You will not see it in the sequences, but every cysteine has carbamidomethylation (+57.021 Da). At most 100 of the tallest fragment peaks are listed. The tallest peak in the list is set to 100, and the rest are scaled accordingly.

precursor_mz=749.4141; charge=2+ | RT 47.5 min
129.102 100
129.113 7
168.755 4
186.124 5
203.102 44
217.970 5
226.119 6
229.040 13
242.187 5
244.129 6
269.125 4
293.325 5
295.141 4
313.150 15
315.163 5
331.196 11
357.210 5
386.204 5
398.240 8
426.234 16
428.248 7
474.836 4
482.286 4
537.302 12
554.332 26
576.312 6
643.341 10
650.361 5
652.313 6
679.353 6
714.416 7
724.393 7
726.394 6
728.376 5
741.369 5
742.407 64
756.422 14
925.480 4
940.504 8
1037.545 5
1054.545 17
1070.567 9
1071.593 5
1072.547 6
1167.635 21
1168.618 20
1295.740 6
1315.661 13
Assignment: KDLASGAVPTNLKPS
Confidence in the match: 99%
Mods: none | Matched intensity: 54% | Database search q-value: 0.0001 | Protein's organism: Homo sapiens | Precursor neutral mass: 1496.814 Da
Explained peaks:
m/z 203.102: y2
m/z 226.119: b2-H2O
m/z 242.187: internal LK
m/z 244.129: b2
m/z 295.141: internal PTN-H2O
m/z 313.150: internal PTN
m/z 315.163: internal SGAV
m/z 331.196: y3
m/z 357.210: b3
m/z 426.234: internal PTNL
m/z 428.248: b4
m/z 554.332: internal PTNLK
m/z 643.341: b7
m/z 714.416: a8
m/z 724.393: b8-H2O
m/z 742.407: b8
m/z 756.422: y7
m/z 940.504: b10
m/z 1054.545: b11
m/z 1070.567: y11
m/z 1167.635: b12
m/z 1295.740: b13

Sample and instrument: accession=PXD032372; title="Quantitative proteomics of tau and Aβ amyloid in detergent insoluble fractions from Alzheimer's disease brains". In terms of species, the sample is from Homo sapiens. The sample: material: frontal cortex; clinical group: Alzheimer's disease. Digested with Lys-N. Mass spectrometer: Orbitrap Eclipse. Fragmentation method: HCD.